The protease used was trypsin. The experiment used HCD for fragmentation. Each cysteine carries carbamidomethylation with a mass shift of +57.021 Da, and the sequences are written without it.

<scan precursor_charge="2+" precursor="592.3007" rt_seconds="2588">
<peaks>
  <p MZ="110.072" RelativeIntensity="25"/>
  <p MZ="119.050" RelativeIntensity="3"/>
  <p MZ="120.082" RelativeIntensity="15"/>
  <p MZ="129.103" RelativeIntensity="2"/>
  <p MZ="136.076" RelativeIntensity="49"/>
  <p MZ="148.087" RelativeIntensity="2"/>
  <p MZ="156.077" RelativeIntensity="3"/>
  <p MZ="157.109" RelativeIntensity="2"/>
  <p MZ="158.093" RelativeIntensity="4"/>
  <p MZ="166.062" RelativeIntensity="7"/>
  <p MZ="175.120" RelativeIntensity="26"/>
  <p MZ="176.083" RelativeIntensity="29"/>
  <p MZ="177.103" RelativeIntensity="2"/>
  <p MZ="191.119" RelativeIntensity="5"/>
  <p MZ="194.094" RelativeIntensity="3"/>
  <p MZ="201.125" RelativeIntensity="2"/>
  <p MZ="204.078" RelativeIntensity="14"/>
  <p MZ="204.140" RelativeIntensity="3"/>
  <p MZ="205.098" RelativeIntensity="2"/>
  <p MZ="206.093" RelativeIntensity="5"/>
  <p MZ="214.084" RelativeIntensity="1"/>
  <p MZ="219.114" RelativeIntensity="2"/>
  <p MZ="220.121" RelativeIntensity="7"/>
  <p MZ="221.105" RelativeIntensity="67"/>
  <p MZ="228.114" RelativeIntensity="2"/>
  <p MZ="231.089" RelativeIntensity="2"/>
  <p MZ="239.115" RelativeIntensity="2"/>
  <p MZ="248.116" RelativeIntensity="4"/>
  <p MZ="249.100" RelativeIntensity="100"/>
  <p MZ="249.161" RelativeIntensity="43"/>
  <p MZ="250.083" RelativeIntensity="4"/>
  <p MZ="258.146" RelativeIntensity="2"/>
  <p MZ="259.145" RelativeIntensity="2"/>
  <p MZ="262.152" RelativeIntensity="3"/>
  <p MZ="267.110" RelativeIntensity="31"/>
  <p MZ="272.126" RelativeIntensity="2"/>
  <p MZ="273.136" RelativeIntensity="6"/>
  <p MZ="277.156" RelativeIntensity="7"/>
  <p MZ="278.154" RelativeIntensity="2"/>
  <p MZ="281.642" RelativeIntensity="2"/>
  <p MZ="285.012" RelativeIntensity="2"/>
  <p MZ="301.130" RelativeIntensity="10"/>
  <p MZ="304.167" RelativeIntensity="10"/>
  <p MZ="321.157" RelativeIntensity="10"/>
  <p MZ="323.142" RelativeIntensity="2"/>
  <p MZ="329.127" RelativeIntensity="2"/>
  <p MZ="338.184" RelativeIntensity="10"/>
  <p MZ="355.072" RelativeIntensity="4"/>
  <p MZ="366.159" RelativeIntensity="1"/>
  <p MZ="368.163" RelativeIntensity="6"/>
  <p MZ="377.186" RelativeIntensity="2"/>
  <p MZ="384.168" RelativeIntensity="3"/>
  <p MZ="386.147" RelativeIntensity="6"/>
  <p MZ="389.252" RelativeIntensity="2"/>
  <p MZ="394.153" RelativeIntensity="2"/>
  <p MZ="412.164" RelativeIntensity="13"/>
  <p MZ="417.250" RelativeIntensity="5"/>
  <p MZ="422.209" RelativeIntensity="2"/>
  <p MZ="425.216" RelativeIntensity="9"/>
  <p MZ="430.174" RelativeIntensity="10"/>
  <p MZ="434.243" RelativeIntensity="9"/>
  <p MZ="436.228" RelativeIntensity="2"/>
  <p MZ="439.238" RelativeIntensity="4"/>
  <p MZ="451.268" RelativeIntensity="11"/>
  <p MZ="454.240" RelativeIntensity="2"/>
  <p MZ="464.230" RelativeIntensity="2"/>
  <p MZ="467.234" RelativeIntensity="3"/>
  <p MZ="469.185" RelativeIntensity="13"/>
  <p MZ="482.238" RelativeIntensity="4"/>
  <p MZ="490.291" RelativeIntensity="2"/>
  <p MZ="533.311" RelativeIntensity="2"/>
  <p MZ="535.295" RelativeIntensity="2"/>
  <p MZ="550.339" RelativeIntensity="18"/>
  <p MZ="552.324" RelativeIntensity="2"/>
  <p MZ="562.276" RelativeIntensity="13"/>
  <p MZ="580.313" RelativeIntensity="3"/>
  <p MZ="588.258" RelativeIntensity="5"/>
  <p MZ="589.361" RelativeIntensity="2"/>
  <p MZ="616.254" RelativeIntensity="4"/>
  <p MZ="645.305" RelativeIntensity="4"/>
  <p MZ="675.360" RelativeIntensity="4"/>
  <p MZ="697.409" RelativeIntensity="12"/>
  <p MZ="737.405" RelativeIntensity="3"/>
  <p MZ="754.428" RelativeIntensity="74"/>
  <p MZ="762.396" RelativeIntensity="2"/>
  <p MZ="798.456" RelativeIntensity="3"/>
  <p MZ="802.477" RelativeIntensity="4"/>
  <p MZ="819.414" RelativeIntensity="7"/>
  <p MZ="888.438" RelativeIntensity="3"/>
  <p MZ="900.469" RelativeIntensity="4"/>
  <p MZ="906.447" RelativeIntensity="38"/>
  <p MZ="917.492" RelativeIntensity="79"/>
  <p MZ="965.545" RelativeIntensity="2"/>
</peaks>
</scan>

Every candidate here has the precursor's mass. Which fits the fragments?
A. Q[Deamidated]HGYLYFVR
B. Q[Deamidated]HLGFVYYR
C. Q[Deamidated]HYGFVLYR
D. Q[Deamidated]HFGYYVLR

Option C.

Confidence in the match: very high
Peak labels:
imm(H): 110.072
imm(F): 120.082
imm(Y): 136.076
y1-18: 157.109
y1-17: 158.093
y1: 175.120
int(GF-28): 177.103
int(GF): 205.098
a2: 239.115
b2-18: 249.100
int(LY-28): 249.161
b2-17: 250.083
b2: 267.110
int(HY-28): 273.136
int(LY): 277.156
int(HY): 301.130
int(GFV): 304.167
y2-17: 321.157
y2: 338.184
int(YGF): 368.163
b3-18: 412.164
int(GFVL): 417.250
b3: 430.174
y3-17: 434.243
y3: 451.268
int(YGFV): 467.234
b4-18: 469.185
y4-17: 533.311
y4: 550.339
b5-18: 616.254
y5: 697.409
y6-17: 737.405
y6: 754.428
y7-17: 900.469
y7: 917.492